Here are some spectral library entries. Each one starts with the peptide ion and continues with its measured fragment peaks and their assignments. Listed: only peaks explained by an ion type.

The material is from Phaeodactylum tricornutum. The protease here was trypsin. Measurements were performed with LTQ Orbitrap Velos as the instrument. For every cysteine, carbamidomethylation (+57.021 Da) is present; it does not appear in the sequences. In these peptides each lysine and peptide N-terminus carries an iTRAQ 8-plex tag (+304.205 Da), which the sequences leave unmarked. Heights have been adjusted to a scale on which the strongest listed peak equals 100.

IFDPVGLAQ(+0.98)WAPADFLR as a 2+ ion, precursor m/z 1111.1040
158.092	6	y1-NH3
159.092	7	immonium W
169.134	9	internal PV-CO
175.119	53	y1
197.129	5	internal PV
254.150	9	internal PVG
271.175	5	y2-NH3
284.124	23	internal PAD
288.202	7	y2
367.231	7	internal PVGL
387.168	6	internal AQ(+0.98)W
390.295	18	a1
418.292	62	b1
431.192	9	internal PADF
435.271	85	y3
438.273	5	internal PVGLA
537.366	9	a2
544.274	8	internal PADFL
550.297	7	y4
565.361	15	b2
567.312	8	internal PVGLAQ(+0.98)
680.387	64	b3
701.361	18	y6-NH3
718.387	26	y6
789.424	14	y7
933.533	5	b6
975.501	26	y8
1104.540	8	y9
1175.586	10	y10
1345.691	20	y12
1541.810	100	y14
Probability: 99%

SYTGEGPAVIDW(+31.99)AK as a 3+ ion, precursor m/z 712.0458
102.055	4	immonium E
136.075	6	immonium Y
141.101	6	internal PA-CO
155.081	6	internal GP
159.076	3	internal TG
169.097	9	internal PA
185.165	6	internal VI-CO
187.071	3	internal GE
213.159	4	internal VI
226.119	11	internal GPA
229.119	8	internal ID
244.093	6	internal GEG
268.166	5	internal PAV
290.113	6	internal W(+31.99)A
325.186	4	internal GPAV
328.187	5	internal VID
334.103	6	internal DW(+31.99)
370.709	5	y3++
392.240	12	b1
447.188	4	internal IDW(+31.99)
451.313	74	y1
496.271	3	internal PAVID
522.350	91	y2
537.288	3	b2-H2O
555.303	14	b2
638.342	6	b3-H2O
656.352	13	b3
722.408	16	y3-H2O
740.421	22	y3
814.416	3	a5
837.437	20	y4-H2O
842.415	41	b5
855.446	44	y4
881.422	8	b6-H2O
899.436	100	b6
950.520	10	y5-H2O
968.529	24	y5
1039.528	11	a8
1067.523	87	b8
1138.601	10	a9
1166.594	43	b9
1279.679	7	b10
1394.703	10	b11
Probability: 90%